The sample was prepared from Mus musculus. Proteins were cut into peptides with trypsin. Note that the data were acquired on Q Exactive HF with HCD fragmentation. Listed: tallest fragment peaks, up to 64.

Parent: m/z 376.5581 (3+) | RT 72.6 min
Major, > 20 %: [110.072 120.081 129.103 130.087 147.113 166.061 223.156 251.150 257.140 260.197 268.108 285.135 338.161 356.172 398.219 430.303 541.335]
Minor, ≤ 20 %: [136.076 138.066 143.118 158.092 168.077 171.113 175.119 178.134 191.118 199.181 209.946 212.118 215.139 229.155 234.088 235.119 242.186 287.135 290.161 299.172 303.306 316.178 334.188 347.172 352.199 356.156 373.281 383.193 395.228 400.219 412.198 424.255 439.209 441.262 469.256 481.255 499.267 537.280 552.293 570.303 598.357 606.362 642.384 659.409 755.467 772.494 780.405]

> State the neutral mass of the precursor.
Computed: 1126.652 Da. Method: (m/z − 1.00728) × 3.

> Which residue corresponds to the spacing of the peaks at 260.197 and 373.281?
A residue mass of 113.084, that of leucine or isoleucine (L/I), matches the observed gap of 113.084.

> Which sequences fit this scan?
AFHITQGLLK
ID confidence: 99%
Competing matches: none

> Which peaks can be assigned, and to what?
- 110.072: imm(H)
- 120.081: imm(F)
- 129.103: y1-H2O
- 130.087: y1-NH3
- 143.118: int(GL-CO)
- 147.113: y1
- 171.113: int(GL)
- 191.118: a2
- 215.139: int(IT)
- 223.156: int(HI-CO)
- 242.186: y2-H2O
- 251.150: int(HI)
- 257.140: int(FH-CO)
- 260.197: y2
- 285.135: int(FH)
- 287.135: int(TQG)
- 299.172: int(QGL)
- 334.188: int(HIT-H2O)
- 338.161: b3-H2O
- 352.199: int(HIT)
- 356.172: b3
- 373.281: y3
- 398.219: int(FHI)
- 400.219: int(ITQG)
- 430.303: y4
- 441.262: a4
- 469.256: b4
- 499.267: int(FHIT)
- 541.335: y5-NH3
- 552.293: b5-H2O
- 570.303: b5
- 642.384: y6-NH3
- 659.409: y6
- 755.467: y7-NH3
- 772.494: y7

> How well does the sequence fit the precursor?
Theoretical m/z 376.5572; mass error +2.3 ppm.

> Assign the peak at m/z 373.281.
The peak at m/z 373.281 comes from y3, that is, the last 3 residues (LLK), charge 1+.